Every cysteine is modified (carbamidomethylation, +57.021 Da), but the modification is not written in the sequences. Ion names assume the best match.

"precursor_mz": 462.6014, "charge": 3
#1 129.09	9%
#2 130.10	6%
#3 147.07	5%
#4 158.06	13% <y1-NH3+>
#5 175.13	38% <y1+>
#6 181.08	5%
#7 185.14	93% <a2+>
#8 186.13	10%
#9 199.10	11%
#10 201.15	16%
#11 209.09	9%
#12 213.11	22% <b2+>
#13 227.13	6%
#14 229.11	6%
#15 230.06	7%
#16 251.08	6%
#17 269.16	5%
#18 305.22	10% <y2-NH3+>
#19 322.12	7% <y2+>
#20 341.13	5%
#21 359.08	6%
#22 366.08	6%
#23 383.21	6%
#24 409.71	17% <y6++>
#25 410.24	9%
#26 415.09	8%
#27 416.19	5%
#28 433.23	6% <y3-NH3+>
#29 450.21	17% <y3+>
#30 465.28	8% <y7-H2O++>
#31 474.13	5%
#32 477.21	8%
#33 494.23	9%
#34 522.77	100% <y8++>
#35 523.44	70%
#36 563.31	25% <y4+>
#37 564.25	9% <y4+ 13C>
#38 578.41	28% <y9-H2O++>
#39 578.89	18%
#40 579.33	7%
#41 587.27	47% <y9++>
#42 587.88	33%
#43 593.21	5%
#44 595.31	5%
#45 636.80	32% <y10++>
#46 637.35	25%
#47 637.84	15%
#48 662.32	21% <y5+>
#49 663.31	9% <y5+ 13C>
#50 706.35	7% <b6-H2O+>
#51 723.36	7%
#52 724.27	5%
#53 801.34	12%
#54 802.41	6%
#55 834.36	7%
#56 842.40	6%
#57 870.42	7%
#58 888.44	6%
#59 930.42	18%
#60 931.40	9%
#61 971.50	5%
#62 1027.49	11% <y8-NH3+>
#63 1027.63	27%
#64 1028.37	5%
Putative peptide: LVEPERVIQFR (prob. 99%)
Mods: none
Formula: C63H104N18O17
Error: -0.2 ppm
Matched intensity: 53%
Bond coverage: 9 of 10
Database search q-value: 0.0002
Protein match: NADP-specific glutamate dehydrogenase (gdhA, P00370)
Organism: Escherichia coli
Neutral mass: 1384.782 Da
Order not fixed by the main ion series: P4-E5

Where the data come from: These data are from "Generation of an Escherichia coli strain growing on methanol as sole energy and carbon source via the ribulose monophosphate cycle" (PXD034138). Species of origin: Escherichia coli. Peptides were produced with trypsin as the protease. The peptides were measured on Orbitrap Fusion Lumos. Expect fragment mass errors of up to 0.5 m/z.